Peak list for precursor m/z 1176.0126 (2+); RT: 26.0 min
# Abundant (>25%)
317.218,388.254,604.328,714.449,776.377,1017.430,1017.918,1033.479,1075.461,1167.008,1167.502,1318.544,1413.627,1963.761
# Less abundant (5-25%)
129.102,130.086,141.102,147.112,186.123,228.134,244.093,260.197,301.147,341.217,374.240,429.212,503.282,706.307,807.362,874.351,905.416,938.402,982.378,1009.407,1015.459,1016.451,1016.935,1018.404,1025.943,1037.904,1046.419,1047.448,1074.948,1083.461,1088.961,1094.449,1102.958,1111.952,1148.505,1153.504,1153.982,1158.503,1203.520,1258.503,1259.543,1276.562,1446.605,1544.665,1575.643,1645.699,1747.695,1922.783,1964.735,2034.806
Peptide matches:
* K(cam)DQGGYTMHQDQEGDTDAGLK	low, 50%
* (cam)-KDQGGYTMHQDQEGDTDAGLK	very low, 30%
* KD(cam)QGGYTMHQDQEGDTDAGLK	very low, 10%
Source protein: Microtubule-associated protein tau (MAPT, P10636); Location: 24-44; Measured neutral mass: 2350.011 Da
Labelled peaks (top candidate): 147.11 = y1 +K | 260.20 = y2 +L | 317.22 = y3 +G | 388.25 = y4 +A | 503.28 = y5 +D | 604.33 = y6 +T | 776.38 = y8 +GD | 905.42 = y9 +E | 1033.48 = y10 +Q | 1148.51 = y11 +D | 1276.56 = y12 +Q | 1413.63 = y13 +H | 1544.67 = y14 +M | 1645.70 = y15 +T | 1025.94 = y19^2 | 1083.46 = y20^2 +D | 301.15 = b2 +K(cam)D | 429.21 = b3 +Q | 706.31 = b6 +GGY | 807.36 = b7 +T | 938.40 = b8 +M | 1075.46 = b9 +H | 1203.52 = b10 +Q | 1318.54 = b11 +D | 1446.61 = b12 +Q | 1575.64 = b13 +E | 1747.70 = b15 +GD | 874.35 = b15^2 | 1963.76 = b17 +TD | 982.38 = b17^2 | 2034.81 = b18 +A | 1017.92 = b18^2 | 1046.42 = b19^2 +G | 1102.96 = b20^2 +L | 129.10 = y1-H2O | 130.09 = y1-NH3 | 1015.46 = y10-H2O | 1016.45 = y10-NH3 | 1259.54 = y12-NH3 | 1016.94 = y19-H2O^2 | 1017.43 = y19-NH3^2 | 1074.95 = y20-NH3^2 | 1037.90 = b19-NH3^2 | 1094.45 = b20-NH3^2 | 1167.01 = parent-H2O^2 | 1167.50 = parent-NH3^2 | 244.09 = internal-DQ

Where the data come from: The biological source of the sample is Homo sapiens. The sample: material: recombinant tau 0N4R protein; genotype: wild type tau; treatment: PKA then SAPK4 phosphorylation. Enzyme: trypsin. Mass spectrometer: Q Exactive.